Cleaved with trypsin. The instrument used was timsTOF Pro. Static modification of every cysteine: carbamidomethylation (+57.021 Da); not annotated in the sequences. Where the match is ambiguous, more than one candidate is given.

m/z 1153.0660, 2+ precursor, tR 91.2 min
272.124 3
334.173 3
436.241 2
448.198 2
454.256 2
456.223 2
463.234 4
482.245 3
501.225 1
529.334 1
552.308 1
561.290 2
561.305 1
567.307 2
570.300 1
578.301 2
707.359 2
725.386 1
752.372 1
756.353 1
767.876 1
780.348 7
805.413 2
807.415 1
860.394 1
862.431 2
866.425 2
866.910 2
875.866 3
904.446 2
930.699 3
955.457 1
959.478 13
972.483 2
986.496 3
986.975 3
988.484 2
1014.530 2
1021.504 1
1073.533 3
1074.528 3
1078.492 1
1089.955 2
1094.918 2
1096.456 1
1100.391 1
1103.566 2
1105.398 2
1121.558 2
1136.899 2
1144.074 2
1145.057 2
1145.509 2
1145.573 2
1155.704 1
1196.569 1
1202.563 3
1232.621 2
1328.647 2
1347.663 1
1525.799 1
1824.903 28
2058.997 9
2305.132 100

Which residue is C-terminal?
Lysine, K.

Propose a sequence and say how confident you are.
VFSFPSDPIIENPGPFLEDGK - secure

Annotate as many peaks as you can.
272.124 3 n/a
334.173 3 b3
436.241 2 n/a
448.198 2 y4
454.256 2 n/a
456.223 2 n/a
463.234 4 b4-H2O
482.245 3 n/a
501.225 1 n/a
529.334 1 n/a
552.308 1 n/a
561.290 2 y5
561.305 1 n/a
567.307 2 n/a
570.300 1 n/a
578.301 2 b5
707.359 2 n/a
725.386 1 n/a
752.372 1 n/a
756.353 1 n/a
767.876 1 n/a
780.348 7 b7
805.413 2 y7
807.415 1 n/a
860.394 1 n/a
862.431 2 y8
866.425 2 n/a
866.910 2 n/a
875.866 3 n/a
904.446 2 y17-NH3(2+)
930.699 3 n/a
955.457 1 n/a
959.478 13 y9
972.483 2 b9-H2O
986.496 3 y18(2+)
986.975 3 n/a
988.484 2 n/a
1014.530 2 n/a
1021.504 1 y19-NH3(2+)
1073.533 3 y10
1074.528 3 y10 13C
1078.492 1 n/a
1089.955 2 n/a
1094.918 2 n/a
1096.456 1 n/a
1100.391 1 n/a
1103.566 2 b10
1105.398 2 n/a
1121.558 2 n/a
1136.899 2 n/a
1144.074 2 precursor-H2O(2+)
1145.057 2 n/a
1145.509 2 n/a
1145.573 2 n/a
1155.704 1 n/a
1196.569 1 n/a
1202.563 3 y11
1232.621 2 b11
1328.647 2 b12-H2O
1347.663 1 n/a
1525.799 1 y14
1824.903 28 y17
2058.997 9 y19
2305.132 100 precursor

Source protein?
LOW QUALITY PROTEIN: vascular cell adhesion protein 1 (LOC100526765, A0A1S3T4G4, Salmo salar), residues 471 to 491 (shared; other genes: 1).